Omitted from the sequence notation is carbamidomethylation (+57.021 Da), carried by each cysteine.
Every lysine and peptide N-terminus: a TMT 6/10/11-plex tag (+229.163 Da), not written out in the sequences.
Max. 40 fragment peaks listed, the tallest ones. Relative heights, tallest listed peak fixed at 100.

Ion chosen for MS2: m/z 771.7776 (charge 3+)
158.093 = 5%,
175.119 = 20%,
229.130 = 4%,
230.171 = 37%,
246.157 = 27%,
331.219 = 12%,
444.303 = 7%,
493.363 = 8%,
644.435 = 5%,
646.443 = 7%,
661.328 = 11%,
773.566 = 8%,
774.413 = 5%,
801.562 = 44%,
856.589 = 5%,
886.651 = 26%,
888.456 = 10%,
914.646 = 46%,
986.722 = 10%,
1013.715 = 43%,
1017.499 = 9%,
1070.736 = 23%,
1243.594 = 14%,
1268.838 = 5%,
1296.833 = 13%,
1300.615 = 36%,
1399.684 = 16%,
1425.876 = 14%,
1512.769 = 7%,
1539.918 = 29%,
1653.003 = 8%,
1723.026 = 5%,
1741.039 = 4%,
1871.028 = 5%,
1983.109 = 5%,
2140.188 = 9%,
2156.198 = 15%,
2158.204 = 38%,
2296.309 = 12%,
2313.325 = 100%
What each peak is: 158.09 is y1-17, 175.12 is y1, 229.13 is y2-17, 230.17 is cleaved tag, 246.16 is y2, 331.22 is b1, 444.30 is b2, 661.33 is y6, 773.57 is a3, 774.41 is y7, 801.56 is b3, 886.65 is a4, 888.46 is y8, 914.65 is b4, 1013.72 is b5, 1017.50 is y9, 1070.74 is b6, 1243.59 is y11, 1268.84 is a8, 1296.83 is b8, 1300.62 is y12, 1399.68 is y13, 1425.88 is b9, 1512.77 is y14, 1539.92 is b10, 1653.00 is b11, 1983.11 is y16, 2313.33 is prec
Peptide call: TIKIVGPEENLSQAEAR [confident]
Modified residues: only the fixed ones; Theoretical neutral mass: 2312.3106 Da; Matched intensity: 83%; Cleavages seen: 12 of 16; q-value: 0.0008; Protein match: Procollagen-lysine,2-oxoglutarate 5-dioxygenase 2 (PLOD2, O00469); Protein positions: 356-372; Residues the ladder does not order: P7-E8, S12-E15

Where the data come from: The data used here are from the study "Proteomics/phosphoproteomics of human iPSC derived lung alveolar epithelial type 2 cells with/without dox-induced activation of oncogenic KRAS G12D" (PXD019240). Material from Homo sapiens was analysed. Enzyme: trypsin. The experiment used Q Exactive HF-X as its mass spectrometer. Processing: isotope clusters collapsed and converted to charge 1; other peaks left as measured.